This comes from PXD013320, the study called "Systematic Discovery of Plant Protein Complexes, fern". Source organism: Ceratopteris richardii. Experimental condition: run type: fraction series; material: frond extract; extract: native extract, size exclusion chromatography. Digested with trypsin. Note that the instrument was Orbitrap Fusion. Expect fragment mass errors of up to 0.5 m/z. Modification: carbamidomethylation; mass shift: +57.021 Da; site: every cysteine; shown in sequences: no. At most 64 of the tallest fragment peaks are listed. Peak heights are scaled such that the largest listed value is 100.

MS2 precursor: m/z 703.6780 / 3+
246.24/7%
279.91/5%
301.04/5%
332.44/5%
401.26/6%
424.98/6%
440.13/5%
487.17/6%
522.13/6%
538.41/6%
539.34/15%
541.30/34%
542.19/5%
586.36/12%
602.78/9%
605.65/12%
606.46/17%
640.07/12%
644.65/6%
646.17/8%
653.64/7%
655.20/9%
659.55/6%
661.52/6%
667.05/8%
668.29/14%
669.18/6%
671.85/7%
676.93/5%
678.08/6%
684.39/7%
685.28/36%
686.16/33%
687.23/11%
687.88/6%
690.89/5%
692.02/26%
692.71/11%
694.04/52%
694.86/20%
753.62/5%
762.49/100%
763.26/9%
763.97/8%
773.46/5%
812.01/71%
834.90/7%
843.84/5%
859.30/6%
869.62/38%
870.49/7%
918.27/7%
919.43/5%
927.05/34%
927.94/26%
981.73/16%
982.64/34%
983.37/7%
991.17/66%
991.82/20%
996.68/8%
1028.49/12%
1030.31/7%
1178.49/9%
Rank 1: KQDDVPSEEPAEPTRPGTR (99%)
Elemental formula: C87H141N27O34; Calculated monoisotopic mass: 2108.0134 Da; Error: -0.6 ppm; Share of listed intensity explained: 40%; Source protein: NAD(P)-binding domain-containing protein (KP509_19G051100, A0A8T2SNV0); Position in protein: 79-97; Precursor neutral mass: 2108.012 Da
Explained peaks: 541.30: y10^2+ | 605.65: y11^2+ | 812.01: y15^2+ | 869.62: y16^2+ | 927.05: y17^2+ | 991.17: y18^2+ | 487.17: b4 | 1028.49: b9 | 1178.49: b11-H2O | 586.36: y5 or b5 | 762.49: y14^2+ or b14^2+